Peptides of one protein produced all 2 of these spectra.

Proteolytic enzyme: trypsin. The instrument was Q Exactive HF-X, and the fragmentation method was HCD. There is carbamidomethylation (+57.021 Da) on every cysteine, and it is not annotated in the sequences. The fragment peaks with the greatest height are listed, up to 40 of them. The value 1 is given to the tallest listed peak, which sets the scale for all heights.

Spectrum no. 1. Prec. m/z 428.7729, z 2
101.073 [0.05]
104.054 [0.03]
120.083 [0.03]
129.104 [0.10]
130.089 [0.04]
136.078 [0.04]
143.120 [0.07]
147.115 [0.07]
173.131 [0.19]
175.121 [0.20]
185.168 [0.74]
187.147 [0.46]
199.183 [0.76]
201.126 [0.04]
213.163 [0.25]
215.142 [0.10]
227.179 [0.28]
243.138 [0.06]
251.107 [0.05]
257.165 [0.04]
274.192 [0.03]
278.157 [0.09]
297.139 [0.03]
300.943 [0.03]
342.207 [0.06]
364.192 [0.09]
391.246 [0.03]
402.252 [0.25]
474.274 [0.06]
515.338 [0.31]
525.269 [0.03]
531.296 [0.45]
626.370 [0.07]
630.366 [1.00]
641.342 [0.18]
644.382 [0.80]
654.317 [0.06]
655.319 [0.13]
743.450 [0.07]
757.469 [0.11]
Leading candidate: VIELGAVR [very high]
Assigned peaks: y1 = 175.12, y2 = 274.19, y4 = 402.25, y5 = 515.34, y6 = 644.38, y7 = 757.47, b2 = 213.16, b3 = 342.21, y2-NH3 = 257.17, y6-H2O = 626.37, a2 = 185.17

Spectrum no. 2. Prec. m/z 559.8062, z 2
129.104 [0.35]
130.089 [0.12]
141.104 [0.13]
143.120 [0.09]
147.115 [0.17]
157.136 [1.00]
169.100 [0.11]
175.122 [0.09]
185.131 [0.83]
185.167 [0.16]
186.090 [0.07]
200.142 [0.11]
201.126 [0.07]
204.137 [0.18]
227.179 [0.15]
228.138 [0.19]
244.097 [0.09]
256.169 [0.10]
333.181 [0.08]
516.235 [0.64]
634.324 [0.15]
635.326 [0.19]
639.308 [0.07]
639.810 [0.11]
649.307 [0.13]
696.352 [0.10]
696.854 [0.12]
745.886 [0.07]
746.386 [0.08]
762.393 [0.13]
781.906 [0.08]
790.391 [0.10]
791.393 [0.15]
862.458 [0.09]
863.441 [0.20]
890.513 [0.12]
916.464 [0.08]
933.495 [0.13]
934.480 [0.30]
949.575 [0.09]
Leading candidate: ALATLNEMQK [very high]
Assigned peaks: y1 = 147.12, y5 = 649.31, y6 = 762.39, y7 = 863.44, y8 = 934.48, b2 = 185.13, b3 = 256.17, y1-H2O = 129.10, y1-NH3 = 130.09, y8-H2O = 916.46, a2 = 157.14, internal-LN-CO = 200.14, internal-LN = 228.14, internal-NE = 244.10

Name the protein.
DNA polymerase III PolC-type (polC, A0A1D2JQL0, Brochothrix thermosphacta).

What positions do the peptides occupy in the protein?
ALATLNEMQK (192-201), VIELGAVR (440-447).

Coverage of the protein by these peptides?
They cover 18 of 1439 residues (1%).